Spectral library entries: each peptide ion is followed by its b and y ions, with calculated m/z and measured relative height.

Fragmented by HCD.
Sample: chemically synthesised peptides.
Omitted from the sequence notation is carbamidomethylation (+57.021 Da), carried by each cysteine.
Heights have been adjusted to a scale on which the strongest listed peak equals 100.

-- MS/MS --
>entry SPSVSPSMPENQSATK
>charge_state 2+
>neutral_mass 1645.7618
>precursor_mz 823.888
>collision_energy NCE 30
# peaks
x=147.11, y=3, label=y1;
x=185.09, y=31, label=b2;
x=248.16, y=4, label=y2;
x=272.12, y=29, label=b3;
x=371.19, y=19, label=b4;
x=406.23, y=4, label=y4;
x=437.72, y=2, label=y8 2+;
x=458.22, y=23, label=b5;
x=534.29, y=4, label=y5;
x=595.28, y=19, label=y11 2+;
x=638.80, y=3, label=y12 2+;
x=648.33, y=9, label=y6;
x=874.43, y=78, label=y8;
x=1005.47, y=14, label=y9;
x=1092.50, y=15, label=y10;
x=1189.55, y=100, label=y11;
x=1276.58, y=71, label=y12;
x=1375.65, y=7, label=y13;
x=1462.68, y=9, label=y14

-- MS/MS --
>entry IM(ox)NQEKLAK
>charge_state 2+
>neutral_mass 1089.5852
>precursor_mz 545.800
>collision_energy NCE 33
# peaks
x=147.11, y=67, label=y1;
x=218.15, y=40, label=y2;
x=261.13, y=17, label=b2;
x=331.23, y=21, label=y3;
x=415.74, y=11, label=y7 2+;
x=459.33, y=12, label=y4;
x=489.26, y=86, label=y8 2+;
x=588.37, y=14, label=y5;
x=716.43, y=14, label=y6;
x=760.37, y=8, label=b6;
x=830.47, y=100, label=y7;
x=944.49, y=17, label=b8;
x=977.51, y=24, label=y8

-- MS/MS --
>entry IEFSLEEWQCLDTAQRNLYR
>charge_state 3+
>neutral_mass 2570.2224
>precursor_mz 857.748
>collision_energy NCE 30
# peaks
x=175.12, y=9, label=y1;
x=243.13, y=69, label=b2;
x=390.20, y=6, label=b3;
x=425.24, y=3, label=y6 2+;
x=477.23, y=8, label=b4;
x=511.28, y=16, label=y8 2+;
x=705.35, y=16, label=y11 2+;
x=769.38, y=19, label=y12 2+;
x=862.42, y=54, label=y13 2+;
x=926.94, y=47, label=y14 2+;
x=991.46, y=81, label=y15 2+;
x=1021.55, y=16, label=y8;
x=1048.00, y=40, label=y16 2+;
x=1091.52, y=66, label=y17 2+;
x=1165.06, y=100, label=y18 2+;
x=1229.58, y=24, label=y19 2+

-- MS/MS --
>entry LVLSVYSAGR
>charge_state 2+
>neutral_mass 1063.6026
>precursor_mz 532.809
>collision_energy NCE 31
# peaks
x=175.12, y=3, label=y1;
x=213.16, y=69, label=b2;
x=232.14, y=2, label=y2;
x=277.14, y=1, label=y5 2+;
x=303.18, y=4, label=y3;
x=326.24, y=6, label=b3;
x=326.67, y=2, label=y6 2+;
x=370.19, y=1, label=y7 2+;
x=390.21, y=16, label=y4;
x=413.28, y=4, label=b4;
x=426.73, y=2, label=y8 2+;
x=476.27, y=1, label=y9 2+;
x=512.34, y=1, label=b5;
x=553.27, y=56, label=y5;
x=652.34, y=27, label=y6;
x=739.37, y=72, label=y7;
x=852.46, y=100, label=y8;
x=951.53, y=5, label=y9

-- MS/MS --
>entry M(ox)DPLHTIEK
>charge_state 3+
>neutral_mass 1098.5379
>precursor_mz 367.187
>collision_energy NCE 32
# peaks
x=147.11, y=100, label=y1;
x=245.65, y=6, label=y4 2+;
x=263.07, y=17, label=b2;
x=276.16, y=73, label=y2;
x=305.64, y=3, label=b5 2+;
x=314.18, y=40, label=y5 2+;
x=360.12, y=9, label=b3;
x=370.72, y=24, label=y6 2+;
x=389.24, y=46, label=y3;
x=419.25, y=37, label=y7 2+;
x=473.21, y=7, label=b4;
x=490.29, y=74, label=y4;
x=627.35, y=62, label=y5;
x=740.43, y=24, label=y6

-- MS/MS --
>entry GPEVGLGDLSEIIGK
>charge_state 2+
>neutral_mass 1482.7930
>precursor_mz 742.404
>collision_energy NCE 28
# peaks
x=147.11, y=5, label=y1;
x=155.08, y=23, label=b2;
x=204.13, y=30, label=y2;
x=284.12, y=85, label=b3;
x=317.22, y=18, label=y3;
x=383.19, y=29, label=b4;
x=430.30, y=8, label=y4;
x=440.21, y=13, label=b5;
x=553.30, y=24, label=b6;
x=559.34, y=4, label=y5;
x=600.85, y=4, label=y12 2+;
x=610.32, y=5, label=b7;
x=646.38, y=11, label=y6;
x=665.37, y=1, label=y13 2+;
x=713.89, y=8, label=y14 2+;
x=725.35, y=4, label=b8;
x=759.46, y=10, label=y7;
x=838.43, y=3, label=b9;
x=874.49, y=14, label=y8;
x=931.51, y=76, label=y9;
x=1044.59, y=23, label=y10;
x=1054.51, y=4, label=b11;
x=1101.61, y=100, label=y11;
x=1167.59, y=5, label=b12;
x=1200.68, y=26, label=y12;
x=1280.67, y=6, label=b13;
x=1329.73, y=6, label=y13

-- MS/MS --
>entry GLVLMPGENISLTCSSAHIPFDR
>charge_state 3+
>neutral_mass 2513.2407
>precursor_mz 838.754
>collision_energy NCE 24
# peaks
x=171.11, y=4, label=b2;
x=175.12, y=2, label=y1;
x=270.18, y=16, label=b3;
x=383.27, y=13, label=b4;
x=514.31, y=10, label=b5;
x=534.27, y=11, label=y4;
x=647.35, y=2, label=y5;
x=784.41, y=1, label=y6;
x=859.42, y=1, label=y15 2+;
x=923.94, y=1, label=y16 2+;
x=952.45, y=2, label=y17 2+;
x=1000.98, y=100, label=y18 2+;
x=1066.50, y=17, label=y19 2+;
x=1123.04, y=8, label=y20 2+;
x=1172.57, y=1, label=y21 2+;
x=1189.54, y=2, label=y10;
x=1490.71, y=2, label=y13

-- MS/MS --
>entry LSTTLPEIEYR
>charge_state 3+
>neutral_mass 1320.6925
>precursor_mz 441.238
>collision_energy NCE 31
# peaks
x=175.12, y=24, label=y1;
x=201.12, y=7, label=b2;
x=290.66, y=6, label=y4 2+;
x=338.18, y=81, label=y2;
x=403.22, y=3, label=b4;
x=403.71, y=40, label=y6 2+;
x=467.22, y=100, label=y3;
x=516.30, y=4, label=b5;
x=580.31, y=83, label=y4;
x=709.35, y=37, label=y5;
x=806.40, y=39, label=y6;
x=919.49, y=2, label=y7;
x=1020.54, y=1, label=y8

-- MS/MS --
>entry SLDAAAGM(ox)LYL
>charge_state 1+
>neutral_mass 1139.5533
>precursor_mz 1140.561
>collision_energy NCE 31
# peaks
x=201.12, y=22, label=b2;
x=295.17, y=34, label=y2;
x=316.15, y=75, label=b3;
x=387.19, y=58, label=b4;
x=408.25, y=16, label=y3;
x=458.22, y=73, label=b5;
x=529.26, y=41, label=b6;
x=555.28, y=5, label=y4;
x=586.28, y=100, label=b7;
x=612.31, y=5, label=y5;
x=683.34, y=4, label=y6;
x=733.32, y=78, label=b8;
x=846.40, y=19, label=b9;
x=1009.47, y=2, label=b10

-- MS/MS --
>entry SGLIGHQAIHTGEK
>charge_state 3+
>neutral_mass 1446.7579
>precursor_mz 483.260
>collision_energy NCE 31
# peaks
x=145.06, y=10, label=b2;
x=147.11, y=12, label=y1;
x=167.09, y=5, label=y3 2+;
x=258.14, y=38, label=b3;
x=276.16, y=3, label=y2;
x=286.15, y=7, label=y5 2+;
x=333.18, y=9, label=y3;
x=371.23, y=1, label=b4;
x=378.21, y=3, label=y7 2+;
x=434.22, y=23, label=y4;
x=442.24, y=1, label=y8 2+;
x=507.78, y=1, label=b10 2+;
x=510.76, y=42, label=y9 2+;
x=539.28, y=100, label=y10 2+;
x=565.31, y=4, label=b6;
x=571.28, y=23, label=y5;
x=586.81, y=14, label=b12 2+;
x=595.82, y=78, label=y11 2+;
x=651.33, y=6, label=b13 2+;
x=652.36, y=23, label=y12 2+;
x=680.87, y=25, label=y13 2+;
x=684.37, y=11, label=y6;
x=693.37, y=1, label=b7;
x=755.40, y=25, label=y7;
x=764.40, y=8, label=b8;
x=877.49, y=4, label=b9;
x=883.46, y=27, label=y8;
x=1020.52, y=1, label=y9;
x=1077.54, y=6, label=y10